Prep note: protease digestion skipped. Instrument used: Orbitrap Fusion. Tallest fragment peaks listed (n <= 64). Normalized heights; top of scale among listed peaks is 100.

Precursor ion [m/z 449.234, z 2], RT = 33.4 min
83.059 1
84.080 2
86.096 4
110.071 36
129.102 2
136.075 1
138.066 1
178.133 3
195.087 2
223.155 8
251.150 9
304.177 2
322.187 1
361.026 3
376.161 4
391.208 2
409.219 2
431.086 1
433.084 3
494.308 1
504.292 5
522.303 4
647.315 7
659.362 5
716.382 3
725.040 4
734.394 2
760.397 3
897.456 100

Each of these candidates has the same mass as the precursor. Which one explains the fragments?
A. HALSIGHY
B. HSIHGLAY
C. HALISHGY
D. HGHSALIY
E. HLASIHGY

E, which is HLASIHGY. b and y ions matched: 6 for A, 2 for B, 6 for C, 3 for D and 9 for E.

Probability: 99%
Annotation:
376.161 → y3
647.315 → y6
760.397 → y7
251.150 → b2
322.187 → b3
409.219 → b4
522.303 → b5
659.362 → b6
716.382 → b7
304.177 → b3-H2O
391.208 → b4-H2O
504.292 → b5-H2O
223.155 → a2
494.308 → a5
897.456 → precursor
195.087 → int HG
86.096 → immonium L/I
110.071 → immonium H
136.075 → immonium Y